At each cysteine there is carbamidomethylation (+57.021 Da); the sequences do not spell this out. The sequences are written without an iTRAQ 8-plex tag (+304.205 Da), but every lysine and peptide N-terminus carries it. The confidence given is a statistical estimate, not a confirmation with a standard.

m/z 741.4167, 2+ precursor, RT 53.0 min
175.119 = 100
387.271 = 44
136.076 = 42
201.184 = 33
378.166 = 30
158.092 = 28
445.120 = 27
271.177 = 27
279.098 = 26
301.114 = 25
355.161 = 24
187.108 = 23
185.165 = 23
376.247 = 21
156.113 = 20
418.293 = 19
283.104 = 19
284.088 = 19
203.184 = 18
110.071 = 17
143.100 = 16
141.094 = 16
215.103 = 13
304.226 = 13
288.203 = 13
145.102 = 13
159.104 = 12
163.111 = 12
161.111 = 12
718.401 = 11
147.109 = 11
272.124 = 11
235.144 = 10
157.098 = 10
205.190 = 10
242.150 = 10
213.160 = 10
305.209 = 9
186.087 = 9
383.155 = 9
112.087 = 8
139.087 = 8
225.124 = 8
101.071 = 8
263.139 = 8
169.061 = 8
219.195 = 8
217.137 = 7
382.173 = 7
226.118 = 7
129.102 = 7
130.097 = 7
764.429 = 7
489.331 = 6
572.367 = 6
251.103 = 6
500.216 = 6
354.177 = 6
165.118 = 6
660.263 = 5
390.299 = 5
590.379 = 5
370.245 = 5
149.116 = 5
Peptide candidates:
1. IQGDVYDVLR	0.99
PTMs: only the fixed ones
Formula: C59[13C]7H108N17[15N]O20
Monoisotopic mass: 1480.8192 Da
Cleavages seen: 5 of 9
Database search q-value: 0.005
From protein: Sorting nexin 25 (Snx25, A0A8I5ZS17)
Labelled peaks:
m/z 175.119: y1
m/z 387.271: y3
m/z 136.076: imm(Y)
m/z 378.166: internal DVY
m/z 158.092: y1-NH3
m/z 271.177: y2-NH3
m/z 301.114: internal QGD
m/z 418.293: b1
m/z 288.203: y2
m/z 718.401: b4
m/z 272.124: internal GDV
m/z 305.209: intact tag
m/z 112.087: imm(R-NH3)
m/z 101.071: imm(Q)
m/z 764.429: y6
m/z 390.299: a1
m/z 370.245: y3-NH3

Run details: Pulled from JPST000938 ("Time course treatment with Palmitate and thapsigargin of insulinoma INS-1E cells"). Source organism: Rattus rattus. Sample conditions: material: INS-1E insulinoma cells; strain: INS-1E. Proteolysis: trypsin. The fragmentation method was HCD, and the measurements were made on LTQ Orbitrap Velos.